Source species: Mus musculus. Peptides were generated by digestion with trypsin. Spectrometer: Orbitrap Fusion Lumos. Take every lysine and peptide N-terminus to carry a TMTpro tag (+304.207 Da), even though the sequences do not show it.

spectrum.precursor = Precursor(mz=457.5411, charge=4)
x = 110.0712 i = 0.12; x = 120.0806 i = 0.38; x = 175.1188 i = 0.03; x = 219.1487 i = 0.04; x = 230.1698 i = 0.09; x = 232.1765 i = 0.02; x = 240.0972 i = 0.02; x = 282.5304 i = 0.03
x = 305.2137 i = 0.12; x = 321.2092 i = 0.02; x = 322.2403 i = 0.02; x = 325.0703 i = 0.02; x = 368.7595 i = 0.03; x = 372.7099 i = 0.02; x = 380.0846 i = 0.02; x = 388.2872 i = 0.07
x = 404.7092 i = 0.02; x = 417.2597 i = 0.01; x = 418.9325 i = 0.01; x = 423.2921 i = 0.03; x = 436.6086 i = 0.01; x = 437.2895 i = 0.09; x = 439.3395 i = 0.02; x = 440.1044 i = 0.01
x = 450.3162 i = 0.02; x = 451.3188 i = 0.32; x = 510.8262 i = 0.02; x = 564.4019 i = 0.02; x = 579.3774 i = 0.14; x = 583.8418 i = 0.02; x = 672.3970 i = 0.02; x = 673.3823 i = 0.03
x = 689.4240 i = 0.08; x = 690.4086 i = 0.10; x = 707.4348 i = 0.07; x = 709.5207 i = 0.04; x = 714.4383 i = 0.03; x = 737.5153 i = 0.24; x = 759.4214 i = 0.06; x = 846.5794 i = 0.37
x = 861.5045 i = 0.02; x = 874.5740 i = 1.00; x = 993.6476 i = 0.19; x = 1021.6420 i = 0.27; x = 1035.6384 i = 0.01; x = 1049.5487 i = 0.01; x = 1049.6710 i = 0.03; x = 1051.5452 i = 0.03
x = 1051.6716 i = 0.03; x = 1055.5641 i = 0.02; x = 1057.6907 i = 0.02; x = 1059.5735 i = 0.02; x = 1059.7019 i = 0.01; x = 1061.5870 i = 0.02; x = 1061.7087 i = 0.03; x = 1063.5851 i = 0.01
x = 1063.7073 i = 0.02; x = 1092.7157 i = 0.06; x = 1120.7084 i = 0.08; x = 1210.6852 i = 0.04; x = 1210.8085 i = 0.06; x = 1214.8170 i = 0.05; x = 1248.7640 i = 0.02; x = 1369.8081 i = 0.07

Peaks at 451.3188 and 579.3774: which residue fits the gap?
A difference of 128.0586 is observed; it matches glutamine (Q), residue mass 128.0586.

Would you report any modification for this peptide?
Negative.

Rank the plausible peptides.
KHFVQQK
Chance of being right: 99%

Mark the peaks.
* 110.0712 = immonium H
* 120.0806 = immonium F
* 305.2137 = cleaved tag
* 451.3188 = y1
* 579.3774 = y2
* 689.4240 = y3-H2O
* 690.4086 = y3-NH3
* 707.4348 = y3
* 709.5207 = a1
* 737.5153 = b1
* 846.5794 = a2
* 874.5740 = b2
* 993.6476 = a3
* 1021.6420 = b3
* 1092.7157 = a4
* 1120.7084 = b4
* 1248.7640 = b5

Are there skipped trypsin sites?
The enzyme failed to cut after K1, giving a count of 1.